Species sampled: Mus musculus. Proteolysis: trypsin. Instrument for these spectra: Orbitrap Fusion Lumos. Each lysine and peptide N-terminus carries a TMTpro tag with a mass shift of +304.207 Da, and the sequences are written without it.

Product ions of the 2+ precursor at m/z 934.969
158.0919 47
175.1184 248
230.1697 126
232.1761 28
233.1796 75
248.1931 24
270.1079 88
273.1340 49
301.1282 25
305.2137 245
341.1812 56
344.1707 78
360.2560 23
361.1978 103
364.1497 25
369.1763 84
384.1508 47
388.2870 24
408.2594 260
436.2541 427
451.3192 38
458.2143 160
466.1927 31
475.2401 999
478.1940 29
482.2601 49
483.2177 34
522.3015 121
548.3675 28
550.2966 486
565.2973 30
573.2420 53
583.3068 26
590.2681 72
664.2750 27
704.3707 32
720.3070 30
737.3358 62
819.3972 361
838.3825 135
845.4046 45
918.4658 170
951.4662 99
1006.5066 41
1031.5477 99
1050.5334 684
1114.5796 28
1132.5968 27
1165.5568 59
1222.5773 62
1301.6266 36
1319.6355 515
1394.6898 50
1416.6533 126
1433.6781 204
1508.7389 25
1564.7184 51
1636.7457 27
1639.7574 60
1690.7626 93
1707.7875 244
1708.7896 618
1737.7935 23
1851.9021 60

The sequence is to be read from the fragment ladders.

The precursor ion (m/z 934.969, charge 2+) has a neutral mass of 1867.923 Da.

y series, C-terminal residue first, counted from water plus a proton (19.018):
y1 175.1184: +156.1006 = R
y2 361.1978: +186.0794 = W
y3 475.2401: +114.0423 = N
y4 590.2681: +115.0280 = D
y5 737.3358: +147.0677 = F
y6 838.3825: +101.0467 = T
y7 951.4662: +113.0837 = L/I
y8 1050.5334: +99.0672 = V
y9 1165.5568: +115.0234 = D
y10 1222.5773: +57.0205 = G
y11 1319.6355: +97.0582 = P
y12 1433.6781: +114.0426 = N
Interval from the last y ion to the full peptide (MH+): 435.25 = M with the terminal +304.21

b ladder, read from the N-terminal end, beginning with a proton (1.007):
b1 436.2541: +435.2468 = M with the terminal +304.21
b2 550.2966: +114.0425 = N
b4 704.3707: +154.0741 = a gap consistent with G + P
b5 819.3972: +115.0265 = D
b6 918.4658: +99.0686 = V
b7 1031.5477: +113.0819 = L/I
b8 1132.5968: +101.0491 = T
b10 1394.6898: +262.0930 = a gap consistent with D + F, or M + M
b11 1508.7389: +114.0491 = N
Gap from the last b ion to MH+ - H2O: 342.18 = a gap consistent with R + W

It matches MNPGDVITFDNWR, which is 1867.921 Da by calculation. Telling L from I takes more than these masses.

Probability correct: 0.99
Peak assignments:
y1-17 158.0919
y1 175.1184
internal-PGD 270.1079
internal-NW-28 273.1340
internal-NW 301.1282
whole tag 305.2137
y2-17 344.1707
y2 361.1978
internal-TFD 364.1497
internal-PGDV 369.1763
internal-NPGD 384.1508
a1 408.2594
b1 436.2541
y3-17 458.2143
y3 475.2401
internal-TFDN 478.1940
internal-PGDVI 482.2601
a2 522.3015
b2 550.2966
y4-17 573.2420
internal-PGDVIT 583.3068
y4 590.2681
b4 704.3707
y5-17 720.3070
y5 737.3358
b5 819.3972
y6 838.3825
b6 918.4658
y7 951.4662
b7 1031.5477
y8 1050.5334
b8-18 1114.5796
b8 1132.5968
y9 1165.5568
y10 1222.5773
y11-18 1301.6266
y11 1319.6355
b10 1394.6898
y12-17 1416.6533
y12 1433.6781
b11 1508.7389